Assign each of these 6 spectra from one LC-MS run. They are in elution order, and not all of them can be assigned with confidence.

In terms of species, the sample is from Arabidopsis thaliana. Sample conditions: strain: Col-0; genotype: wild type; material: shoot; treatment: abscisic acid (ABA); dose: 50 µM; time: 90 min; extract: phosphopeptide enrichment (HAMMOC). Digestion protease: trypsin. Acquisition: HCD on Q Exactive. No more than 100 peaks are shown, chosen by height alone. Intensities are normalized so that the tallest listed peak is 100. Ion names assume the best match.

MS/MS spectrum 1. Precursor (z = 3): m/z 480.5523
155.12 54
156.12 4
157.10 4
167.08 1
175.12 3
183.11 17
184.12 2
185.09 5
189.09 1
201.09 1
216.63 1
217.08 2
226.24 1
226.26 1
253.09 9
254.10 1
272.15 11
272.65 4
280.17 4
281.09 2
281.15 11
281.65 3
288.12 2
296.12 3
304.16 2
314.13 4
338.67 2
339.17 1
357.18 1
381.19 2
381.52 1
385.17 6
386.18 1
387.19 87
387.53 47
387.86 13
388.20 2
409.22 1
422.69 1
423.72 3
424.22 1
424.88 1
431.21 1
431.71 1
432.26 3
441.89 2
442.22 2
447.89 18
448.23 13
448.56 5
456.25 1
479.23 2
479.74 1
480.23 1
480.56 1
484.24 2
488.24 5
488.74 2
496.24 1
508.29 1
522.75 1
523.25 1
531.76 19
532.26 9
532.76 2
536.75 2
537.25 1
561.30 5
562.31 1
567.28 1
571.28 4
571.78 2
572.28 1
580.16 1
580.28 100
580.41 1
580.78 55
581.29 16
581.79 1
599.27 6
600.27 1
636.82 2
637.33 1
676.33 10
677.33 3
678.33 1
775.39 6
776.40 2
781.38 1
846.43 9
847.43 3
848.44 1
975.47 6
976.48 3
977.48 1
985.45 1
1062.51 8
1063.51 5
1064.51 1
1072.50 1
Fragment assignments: 157.10 [int(PS-CO)], 167.08 [int(PS-H2O)], 175.12 [y(1)], 183.11 [b(2)-H3PO4], 184.12 [b(2)-H3PO4 isotope], 185.09 [int(PS)], 189.09 [int(SE-CO)], 201.09 [int(EA)], 216.63 [y(3)++], 217.08 [int(SE)], 253.09 [a(2)], 254.10 [a(2) isotope], 272.15 [y(4)-H2O++], 272.65 [y(4)-H2O++ isotope], 280.17 [b(3)-H3PO4], 281.09 [b(2)], 281.15 [y(4)++], 281.65 [y(4)++ isotope], 288.12 [int(SEA)], 296.12 [int(PSE-H2O)], 304.16 [y(2)], 314.13 [int(PSE)], 338.67 [y(5)++], 339.17 [y(5)++ isotope], 385.17 [int(PSEA)], 386.18 [int(PSEA) isotope], 387.19 [y(10)+++], 387.53 [y(10)+++ isotope], 387.86 [y(10)+++ 2nd isotope], 423.72 [y(7)++], 424.22 [y(7)++ isotope], 424.88 [y(11)+++], 432.26 [y(3)], 447.89 [precursor-H3PO4+++], 448.23 [precursor-H3PO4+++ isotope], 448.56 [precursor-H3PO4+++ 2nd isotope], 484.24 [int(PSEAV)], 488.24 [y(8)++], 488.74 [y(8)++ isotope], 496.24 [b(5)-H3PO4], 522.75 [y(9)-H2O++], 523.25 [y(9)-H2O++ isotope], 531.76 [y(9)++], 532.26 [y(9)++ isotope], 532.76 [y(9)++ 2nd isotope], 561.30 [y(4)], 562.31 [y(4) isotope], 567.28 [b(6)-H3PO4], 571.28 [y(10)-H2O++], 571.78 [y(10)-H2O++ isotope], 572.28 [y(10)-H2O++ 2nd isotope], 580.28 [y(10)++], 580.78 [y(10)++ isotope], 581.29 [y(10)++ 2nd isotope], 581.79 [y(10)++ 3rd isotope], 599.27 [int(PSEAVD)], 600.27 [int(PSEAVD) isotope], 636.82 [y(11)++], 637.33 [y(11)++ isotope], 676.33 [y(5)], 677.33 [y(5) isotope], 678.33 [y(5) 2nd isotope], 775.39 [y(6)], 776.40 [y(6) isotope], 781.38 [b(8)-H3PO4], 846.43 [y(7)], 847.43 [y(7) isotope], 848.44 [y(7) 2nd isotope], 975.47 [y(8)], 976.48 [y(8) isotope], 977.48 [y(8) 2nd isotope], 1062.51 [y(9)], 1063.51 [y(9) isotope], 1064.51 [y(9) 2nd isotope]
Shortlist:
#1 S(ph)LPSEAVDEKER | firm, 99%
Modifications: phosphorylation on S1 | Chemical formula: C56H95N16O26P | Error: +0.7 ppm | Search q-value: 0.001 | Stretches of unproven order: none

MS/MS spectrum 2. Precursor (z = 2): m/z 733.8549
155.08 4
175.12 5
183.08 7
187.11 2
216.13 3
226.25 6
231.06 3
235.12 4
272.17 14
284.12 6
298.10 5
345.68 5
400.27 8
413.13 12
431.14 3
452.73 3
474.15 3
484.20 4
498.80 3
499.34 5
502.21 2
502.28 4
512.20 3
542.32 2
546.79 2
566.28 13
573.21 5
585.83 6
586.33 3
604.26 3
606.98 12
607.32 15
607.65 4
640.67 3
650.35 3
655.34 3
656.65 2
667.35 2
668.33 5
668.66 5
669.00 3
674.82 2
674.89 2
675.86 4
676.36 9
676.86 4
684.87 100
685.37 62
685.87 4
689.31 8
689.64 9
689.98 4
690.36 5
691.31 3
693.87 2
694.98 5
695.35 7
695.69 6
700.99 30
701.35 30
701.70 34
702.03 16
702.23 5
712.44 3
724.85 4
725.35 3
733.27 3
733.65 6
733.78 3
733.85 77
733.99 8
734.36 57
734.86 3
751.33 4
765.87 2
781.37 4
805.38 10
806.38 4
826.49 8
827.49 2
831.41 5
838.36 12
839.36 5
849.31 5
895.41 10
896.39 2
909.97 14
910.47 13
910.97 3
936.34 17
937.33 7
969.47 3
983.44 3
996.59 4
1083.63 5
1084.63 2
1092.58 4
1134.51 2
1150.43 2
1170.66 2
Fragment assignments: 175.12 [y(1)], 272.17 [y(2)], 400.27 [y(3)], 498.80 [y(9)++], 499.34 [y(4)], 542.32 [y(10)++], 585.83 [y(11)++], 586.33 [y(11)++ isotope], 650.35 [y(12)++], 684.87 [precursor-H3PO4++], 685.37 [precursor-H3PO4++ isotope], 685.87 [precursor-H3PO4++ 2nd isotope], 712.44 [y(6)], 724.85 [precursor-H2O++], 725.35 [precursor-H2O++ isotope], 733.85 [precursor++], 734.36 [precursor++ isotope], 734.86 [precursor++ 2nd isotope], 826.49 [y(7)], 827.49 [y(7) isotope], 969.47 [b(10)-H3PO4], 996.59 [y(9)], 1083.63 [y(10)], 1084.63 [y(10) isotope], 1170.66 [y(11)]
Shortlist:
#1 S(ph)ESSGLNNVVKPR | firm, 99%
Modifications: phosphorylation on S1 | Chemical formula: C57H100N19O24P | Error: +1.8 ppm | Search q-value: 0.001 | Stretches of unproven order: G5-L6, N8-V9

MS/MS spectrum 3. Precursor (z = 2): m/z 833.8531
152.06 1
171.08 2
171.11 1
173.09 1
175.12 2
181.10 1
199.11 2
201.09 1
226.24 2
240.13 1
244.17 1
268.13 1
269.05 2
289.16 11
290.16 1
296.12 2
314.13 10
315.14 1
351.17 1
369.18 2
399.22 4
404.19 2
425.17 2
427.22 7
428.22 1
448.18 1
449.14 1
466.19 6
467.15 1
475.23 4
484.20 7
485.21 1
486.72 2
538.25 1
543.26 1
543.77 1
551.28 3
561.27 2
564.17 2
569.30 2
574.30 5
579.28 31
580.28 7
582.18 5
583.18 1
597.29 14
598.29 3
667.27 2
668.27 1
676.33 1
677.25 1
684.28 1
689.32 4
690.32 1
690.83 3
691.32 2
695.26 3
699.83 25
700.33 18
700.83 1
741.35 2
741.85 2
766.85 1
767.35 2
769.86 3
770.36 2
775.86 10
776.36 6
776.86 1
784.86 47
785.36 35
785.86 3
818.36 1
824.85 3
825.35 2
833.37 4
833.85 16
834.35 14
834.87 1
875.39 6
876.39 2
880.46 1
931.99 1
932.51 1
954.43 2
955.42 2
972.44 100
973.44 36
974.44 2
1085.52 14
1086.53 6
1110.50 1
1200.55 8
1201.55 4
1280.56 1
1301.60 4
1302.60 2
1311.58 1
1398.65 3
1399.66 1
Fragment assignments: 171.08 [b(2)-H3PO4], 171.11 [int(VA)], 175.12 [y(1)], 181.10 [int(PT-H2O)], 199.11 [int(PT)], 268.13 [b(3)-H3PO4], 269.05 [b(2)], 289.16 [y(2)], 290.16 [y(2) isotope], 296.12 [int(PTD-H2O)], 314.13 [int(PTD)], 315.14 [int(PTD) isotope], 369.18 [b(4)-H3PO4], 404.19 [y(3)], 427.22 [int(PTDL)], 428.22 [int(PTDL) isotope], 449.14 [b(4)-H2O], 467.15 [b(4)], 475.23 [y(4)], 484.20 [b(5)-H3PO4], 485.21 [b(5)-H3PO4 isotope], 486.72 [y(9)++], 543.26 [y(10)++], 543.77 [y(10)++ isotope], 564.17 [b(5)-H2O], 574.30 [y(5)], 582.18 [b(5)], 583.18 [b(5) isotope], 597.29 [b(6)-H3PO4], 598.29 [b(6)-H3PO4 isotope], 667.27 [a(6)], 668.27 [a(6) isotope], 677.25 [b(6)-H2O], 689.32 [y(6)], 690.32 [y(6) isotope], 690.83 [y(13)-H2O++], 691.32 [y(13)-H2O++ isotope], 695.26 [b(6)], 699.83 [y(13)++], 700.33 [y(13)++ isotope], 700.83 [y(13)++ 2nd isotope], 741.35 [y(14)-H3PO4++], 741.85 [y(14)-H3PO4++ isotope], 784.86 [precursor-H3PO4++], 785.36 [precursor-H3PO4++ isotope], 785.86 [precursor-H3PO4++ 2nd isotope], 818.36 [y(7)], 824.85 [precursor-H2O++], 825.35 [precursor-H2O++ isotope], 833.85 [precursor++], 834.35 [precursor++ isotope], 875.39 [y(8)], 876.39 [y(8) isotope], 954.43 [y(9)-H2O], 955.42 [y(9)-NH3], 972.44 [y(9)], 973.44 [y(9) isotope], 974.44 [y(9) 2nd isotope], 1085.52 [y(10)], 1086.53 [y(10) isotope], 1200.55 [y(11)], 1201.55 [y(11) isotope], 1280.56 [b(13)-H3PO4], 1301.60 [y(12)], 1302.60 [y(12) isotope], 1398.65 [y(13)], 1399.66 [y(13) isotope]
Shortlist:
#1 ST(ph)PTDLPGEDVADNR | good, 95%
Modifications: phosphorylation on T2 | Chemical formula: C64H104N19O31P | Error: +2.0 ppm | Stretches of unproven order: S1-T2

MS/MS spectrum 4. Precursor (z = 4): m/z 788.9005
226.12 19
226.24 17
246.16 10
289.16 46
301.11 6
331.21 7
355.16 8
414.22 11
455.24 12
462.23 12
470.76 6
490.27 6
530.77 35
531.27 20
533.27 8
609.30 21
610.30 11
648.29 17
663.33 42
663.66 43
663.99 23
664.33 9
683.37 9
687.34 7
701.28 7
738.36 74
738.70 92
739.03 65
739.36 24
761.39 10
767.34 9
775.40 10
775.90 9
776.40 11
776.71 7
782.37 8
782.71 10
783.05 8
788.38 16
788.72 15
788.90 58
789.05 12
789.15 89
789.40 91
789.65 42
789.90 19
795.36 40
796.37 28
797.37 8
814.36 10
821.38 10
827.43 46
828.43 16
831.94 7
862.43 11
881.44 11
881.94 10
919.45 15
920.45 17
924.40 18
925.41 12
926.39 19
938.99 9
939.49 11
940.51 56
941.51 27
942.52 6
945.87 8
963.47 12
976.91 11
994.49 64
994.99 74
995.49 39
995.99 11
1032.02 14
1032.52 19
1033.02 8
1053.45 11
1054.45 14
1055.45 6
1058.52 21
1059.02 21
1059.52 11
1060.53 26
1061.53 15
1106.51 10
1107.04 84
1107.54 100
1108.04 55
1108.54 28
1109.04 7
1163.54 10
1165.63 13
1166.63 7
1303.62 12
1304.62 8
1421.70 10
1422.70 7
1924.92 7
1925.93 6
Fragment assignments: 226.12 [int(PGA)], 289.16 [y(2)], 355.16 [int(PEQ)], 414.22 [b(8)++], 470.76 [b(9)++], 663.33 [y(16)+++], 663.66 [y(16)+++ isotope], 663.99 [y(16)+++ 2nd isotope], 664.33 [y(16)+++ 3rd isotope], 738.36 [y(19)+++], 738.70 [y(19)+++ isotope], 739.03 [y(19)+++ 2nd isotope], 739.36 [y(19)+++ 3rd isotope], 788.90 [precursor++++], 789.15 [precursor++++ isotope], 789.40 [precursor++++ 2nd isotope], 789.65 [precursor++++ 3rd isotope], 827.43 [b(8)], 828.43 [b(8) isotope], 881.44 [y(14)++], 881.94 [y(14)++ isotope], 940.51 [b(9)], 941.51 [b(9) isotope], 942.52 [b(9) 2nd isotope], 963.47 [b(18)++], 994.49 [y(16)++], 994.99 [y(16)++ isotope], 995.49 [y(16)++ 2nd isotope], 995.99 [y(16)++ 3rd isotope], 1058.52 [y(18)++], 1059.02 [y(18)++ isotope], 1059.52 [y(18)++ 2nd isotope], 1107.04 [y(19)++], 1107.54 [y(19)++ isotope], 1108.04 [y(19)++ 2nd isotope], 1108.54 [y(19)++ 3rd isotope], 1165.63 [b(12)], 1166.63 [b(12) isotope]
Shortlist:
#1 SGISKPEQIPGAPESYFHDRPIITQN(deam)NR | good, 85%
Modifications: deamidation on N26 | Chemical formula: C138H214N40O45 | Error: +1.3 ppm | Stretches of unproven order: S1-Q8, G11-A12, P13-E14, S15-H18, D19-N26, N27-R28

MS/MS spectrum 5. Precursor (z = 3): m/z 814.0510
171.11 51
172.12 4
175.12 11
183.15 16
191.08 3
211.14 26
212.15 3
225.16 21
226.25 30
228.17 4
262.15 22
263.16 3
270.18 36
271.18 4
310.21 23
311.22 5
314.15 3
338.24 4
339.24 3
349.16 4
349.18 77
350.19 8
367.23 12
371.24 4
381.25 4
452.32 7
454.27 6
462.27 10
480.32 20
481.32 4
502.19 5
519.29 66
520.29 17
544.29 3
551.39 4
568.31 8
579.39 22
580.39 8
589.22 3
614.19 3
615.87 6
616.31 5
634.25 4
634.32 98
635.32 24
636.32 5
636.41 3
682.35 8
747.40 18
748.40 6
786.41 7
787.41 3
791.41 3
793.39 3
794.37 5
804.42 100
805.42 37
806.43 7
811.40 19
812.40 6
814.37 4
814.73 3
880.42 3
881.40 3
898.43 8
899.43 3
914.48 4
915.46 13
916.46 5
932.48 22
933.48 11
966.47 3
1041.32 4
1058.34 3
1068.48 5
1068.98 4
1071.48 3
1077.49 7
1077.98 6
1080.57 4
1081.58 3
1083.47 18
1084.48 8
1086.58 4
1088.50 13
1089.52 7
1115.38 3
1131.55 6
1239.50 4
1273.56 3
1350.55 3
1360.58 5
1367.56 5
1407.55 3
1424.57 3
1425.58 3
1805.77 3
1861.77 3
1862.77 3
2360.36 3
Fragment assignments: 175.12 [y(1)], 262.15 [y(2)], 263.16 [y(2) isotope], 349.18 [y(3)], 350.19 [y(3) isotope], 462.27 [y(4)], 519.29 [y(5)], 520.29 [y(5) isotope], 747.40 [y(7)], 748.40 [y(7) isotope], 914.48 [y(10)-H2O], 915.46 [y(10)-NH3], 916.46 [y(10)-NH3 isotope], 932.48 [y(10)], 933.48 [y(10) isotope]
Shortlist:
#1 VPQQFNN(deam)QYSYHGGADLGISSR at M+1 | speculative, 30%
#2 VPQQFN(deam)NQYSYHGGADLGISSR at M+1 | speculative, 25%
#3 VPQQ(deam)FNNQYSYHGGADLGISSR at M+1 | speculative, 10%
#4 VPQQFNNQ(deam)YSYHGGADLGISSR at M+1 | speculative, 5%

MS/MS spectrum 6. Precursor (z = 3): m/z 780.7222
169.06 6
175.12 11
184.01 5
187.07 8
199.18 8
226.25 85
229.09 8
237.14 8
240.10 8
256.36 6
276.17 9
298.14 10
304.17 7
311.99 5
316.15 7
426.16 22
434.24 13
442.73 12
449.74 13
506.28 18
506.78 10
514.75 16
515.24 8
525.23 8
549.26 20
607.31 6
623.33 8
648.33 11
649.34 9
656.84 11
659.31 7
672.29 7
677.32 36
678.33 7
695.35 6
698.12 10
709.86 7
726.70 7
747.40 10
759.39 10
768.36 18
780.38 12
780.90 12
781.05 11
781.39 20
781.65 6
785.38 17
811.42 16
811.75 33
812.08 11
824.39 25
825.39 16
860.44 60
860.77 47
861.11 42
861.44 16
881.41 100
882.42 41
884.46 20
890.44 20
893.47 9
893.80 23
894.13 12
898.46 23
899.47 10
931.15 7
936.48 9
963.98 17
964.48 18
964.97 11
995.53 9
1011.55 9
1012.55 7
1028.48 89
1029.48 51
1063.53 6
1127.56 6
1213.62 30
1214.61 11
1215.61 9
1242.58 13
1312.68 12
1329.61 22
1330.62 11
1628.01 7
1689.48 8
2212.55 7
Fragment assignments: 175.12 [y(1)], 229.09 [b(2)], 276.17 [y(2)], 298.14 [int(LSD-H2O)], 304.17 [int(VFG)], 316.15 [int(LSD)], 434.24 [y(4)], 514.75 [y(9)++], 515.24 [y(9)++ isotope], 549.26 [y(5)], 659.31 [y(6)-H2O], 672.29 [b(7)], 677.32 [y(6)], 768.36 [b(8)-NH3], 785.38 [b(8)], 824.39 [y(7)], 825.39 [y(7) isotope], 881.41 [y(8)], 882.42 [y(8) isotope], 898.46 [b(9)], 899.47 [b(9) isotope], 1011.55 [b(10)], 1012.55 [b(10) isotope], 1028.48 [y(9)], 1029.48 [y(9) isotope], 1127.56 [y(10)], 1213.62 [b(12)], 1214.61 [b(12) isotope], 1215.61 [b(12) 2nd isotope], 1242.58 [y(11)], 1312.68 [b(13)], 1329.61 [y(12)], 1330.62 [y(12) isotope]
Shortlist:
#1 NNN(deam)GTGLLLLSDVFGFQDSATR | good, 90%
Modifications: deamidation on N3 | Chemical formula: C101H158N28O36 | Error: +2.3 ppm | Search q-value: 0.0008 | Stretches of unproven order: N3-L7, S19-A20